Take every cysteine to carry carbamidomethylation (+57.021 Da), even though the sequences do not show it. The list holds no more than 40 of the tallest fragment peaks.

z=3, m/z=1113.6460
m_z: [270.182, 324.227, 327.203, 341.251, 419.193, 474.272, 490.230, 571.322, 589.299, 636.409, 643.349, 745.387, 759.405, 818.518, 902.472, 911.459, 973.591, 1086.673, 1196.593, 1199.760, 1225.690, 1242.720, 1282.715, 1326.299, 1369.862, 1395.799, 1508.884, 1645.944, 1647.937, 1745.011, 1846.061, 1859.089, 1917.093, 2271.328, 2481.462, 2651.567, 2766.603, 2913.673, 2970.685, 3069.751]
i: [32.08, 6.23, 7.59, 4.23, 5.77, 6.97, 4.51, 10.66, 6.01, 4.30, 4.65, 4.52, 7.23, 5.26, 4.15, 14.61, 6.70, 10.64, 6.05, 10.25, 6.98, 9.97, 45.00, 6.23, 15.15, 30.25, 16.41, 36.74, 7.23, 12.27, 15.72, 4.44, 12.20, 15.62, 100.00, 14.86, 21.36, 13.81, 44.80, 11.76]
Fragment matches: y6 at 643.349, y9 at 902.472, y12 at 1225.690, y13 at 1282.715, y14 at 1395.799, y15 at 1508.884, y16 at 1645.944, y17 at 1745.011, y18 at 1846.061, y19 at 1917.093, y23 at 2271.328, y25 at 2481.462, y27 at 2651.567, y27(2+) at 1326.299, y28 at 2766.603, y29 at 2913.673, y30 at 2970.685, y31 at 3069.751, b3 at 270.182, b8 at 745.387, int. LPI at 324.227, int. AVVG at 327.203, int. VGFD at 419.193
Call: VAVVGFDGLPIGLALATVHLIGIPLTGTSVNPAR [99%]
Mods: none
Elemental formula: C154H256N40O42
Theoretical neutral mass: 3337.9126 Da
Intensity explained: 78%
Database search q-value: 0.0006

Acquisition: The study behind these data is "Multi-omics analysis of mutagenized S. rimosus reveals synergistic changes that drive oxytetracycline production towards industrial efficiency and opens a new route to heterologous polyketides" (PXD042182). Species sampled: Streptomyces rimosus subsp. rimosus. Conditions of this sample: material: cells. Protease: trypsin. MS instrument: Q Exactive HF. The software merged each recognised isotope cluster into one peak at charge 1.